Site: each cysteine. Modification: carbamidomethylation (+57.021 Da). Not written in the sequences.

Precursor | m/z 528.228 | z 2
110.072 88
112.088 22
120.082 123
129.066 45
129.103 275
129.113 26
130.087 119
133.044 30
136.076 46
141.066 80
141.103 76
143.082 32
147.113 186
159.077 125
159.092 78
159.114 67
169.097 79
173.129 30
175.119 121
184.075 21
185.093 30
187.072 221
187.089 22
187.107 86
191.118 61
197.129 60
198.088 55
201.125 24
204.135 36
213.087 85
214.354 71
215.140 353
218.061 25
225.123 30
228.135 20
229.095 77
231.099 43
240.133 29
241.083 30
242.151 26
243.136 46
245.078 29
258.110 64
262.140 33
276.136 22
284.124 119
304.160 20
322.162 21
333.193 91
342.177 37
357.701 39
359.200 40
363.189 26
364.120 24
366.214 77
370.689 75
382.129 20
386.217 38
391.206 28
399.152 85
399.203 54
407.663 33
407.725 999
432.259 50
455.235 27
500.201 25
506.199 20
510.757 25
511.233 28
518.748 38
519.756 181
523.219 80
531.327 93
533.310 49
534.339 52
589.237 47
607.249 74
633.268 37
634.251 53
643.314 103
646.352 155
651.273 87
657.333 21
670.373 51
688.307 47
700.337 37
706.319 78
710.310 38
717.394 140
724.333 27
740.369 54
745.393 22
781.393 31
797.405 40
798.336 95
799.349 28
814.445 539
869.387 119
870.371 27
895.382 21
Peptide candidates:
1. GEAFQCTDK [0.99]
Modified residues: only the fixed ones; Monoisotopic mass: 1054.4390 Da; Share of listed intensity explained: 22%; Protein match: Cadherin-1 (cdh1, Q90Z37); Stretches of unproven order: G1-E2
Fragment matches: y1 (147.113); y2 (262.140); y3 (363.189); y4 (523.219); y5 (651.273); y6 (798.336); y7 (869.387); b2 (187.072); b3 (258.110); y1-H2O (129.103); y1-NH3 (130.087); y4-NH3 (506.199); y5-H2O (633.268); y5-NH3 (634.251); a2 (159.077); imm F (120.082); imm C(cam) (133.044)

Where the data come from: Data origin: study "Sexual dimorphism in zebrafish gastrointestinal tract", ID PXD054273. Organism of origin: Danio rerio. Sample conditions: material: gastrointestinal tract. Enzyme used for proteolysis: trypsin. Instrument: Q Exactive HF, HCD.